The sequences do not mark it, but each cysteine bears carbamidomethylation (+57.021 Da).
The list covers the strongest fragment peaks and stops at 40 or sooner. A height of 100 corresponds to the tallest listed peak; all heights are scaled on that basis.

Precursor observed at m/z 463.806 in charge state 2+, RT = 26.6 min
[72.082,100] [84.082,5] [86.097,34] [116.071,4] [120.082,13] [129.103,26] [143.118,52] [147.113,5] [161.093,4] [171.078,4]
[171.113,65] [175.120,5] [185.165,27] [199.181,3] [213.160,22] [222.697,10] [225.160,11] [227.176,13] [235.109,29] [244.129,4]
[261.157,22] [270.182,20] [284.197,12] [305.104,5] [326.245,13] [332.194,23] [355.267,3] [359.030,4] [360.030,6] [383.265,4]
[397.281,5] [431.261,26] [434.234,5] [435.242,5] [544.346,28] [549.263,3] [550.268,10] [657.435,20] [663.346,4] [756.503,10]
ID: VAVIIVANK (99%)
PTMs: none; Chemical formula: C43H79N11O11; Calculated mass: 925.5961 Da; Backbone bonds with an ion: 7 of 8; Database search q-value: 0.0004
Fragment ions: {"72.08": "immonium V", "84.08": "immonium K-NH3", "86.10": "immonium L/I", "129.10": "y1-H2O", "143.12": "a2", "147.11": "y1", "171.11": "b2", "185.17": "int. VI-CO", "199.18": "int. II-CO", "213.16": "int. VI", "227.18": "int. II", "244.13": "y2-NH3", "261.16": "y2", "270.18": "b3", "284.20": "int. AVI", "326.25": "int. VII", "332.19": "y3", "383.27": "b4", "397.28": "int. AVII", "431.26": "y4", "544.35": "y5", "657.44": "y6", "756.50": "y7"}

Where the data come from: Sample origin: Sordaria macrospora. Sample details: genotype: wild type; medium: SWG medium. Digestion was done with trypsin. Fragmentation by HCD; spectra measured on Q Exactive HF.